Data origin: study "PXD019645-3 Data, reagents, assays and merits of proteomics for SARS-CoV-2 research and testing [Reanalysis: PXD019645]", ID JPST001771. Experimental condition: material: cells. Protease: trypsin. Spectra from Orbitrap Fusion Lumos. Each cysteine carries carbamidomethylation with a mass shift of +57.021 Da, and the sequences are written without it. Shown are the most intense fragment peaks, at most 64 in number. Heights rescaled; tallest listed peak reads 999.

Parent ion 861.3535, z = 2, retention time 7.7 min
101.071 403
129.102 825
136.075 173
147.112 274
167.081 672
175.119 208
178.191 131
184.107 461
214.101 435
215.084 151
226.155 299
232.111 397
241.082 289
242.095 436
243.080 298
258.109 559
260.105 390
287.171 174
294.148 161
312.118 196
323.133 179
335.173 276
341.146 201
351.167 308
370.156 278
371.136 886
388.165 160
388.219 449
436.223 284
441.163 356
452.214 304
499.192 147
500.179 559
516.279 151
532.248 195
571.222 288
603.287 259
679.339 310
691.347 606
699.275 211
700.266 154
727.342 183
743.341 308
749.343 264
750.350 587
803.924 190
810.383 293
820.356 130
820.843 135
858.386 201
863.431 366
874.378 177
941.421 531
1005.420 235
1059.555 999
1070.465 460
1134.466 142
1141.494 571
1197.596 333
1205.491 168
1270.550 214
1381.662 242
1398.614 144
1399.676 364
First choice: QMQEAEMMYQTGM[Oxidation]K, possible, 50%; alternatively QMQEAEMM[Oxidation]YQTGMK, unlikely, 35%; alternatively QMQEAEM[Oxidation]MYQTGMK, unlikely, 10%
Ion assignments (top candidate):
b3-NH3	371.136
y1-H2O	129.102
y10-CH4SO	1141.494
b4-NH3	500.179
y8-CH4SO	941.421
y9-CH4SO	1070.465
y4-CH4SO	388.219
b2-H2O	242.095
a1	101.071
a2	232.111
b2	260.105
y6-CH4SO	679.339
y3	351.167
y6	743.341
y4	452.214
b2-NH3	243.080
y7-CH4SO	810.383
b5-NH3	571.222
b3-H2O	370.156
y1	147.112
y8	1005.420
y11-CH4SO	1270.550
b6-H2O	699.275
y7	874.378
y3-CH4SO	287.171
imm. Y	136.075
y10	1205.491
y2	294.148
b3	388.165
b6-NH3	700.266
y5-CH4SO	516.279
b4-H2O	499.192
y9	1134.466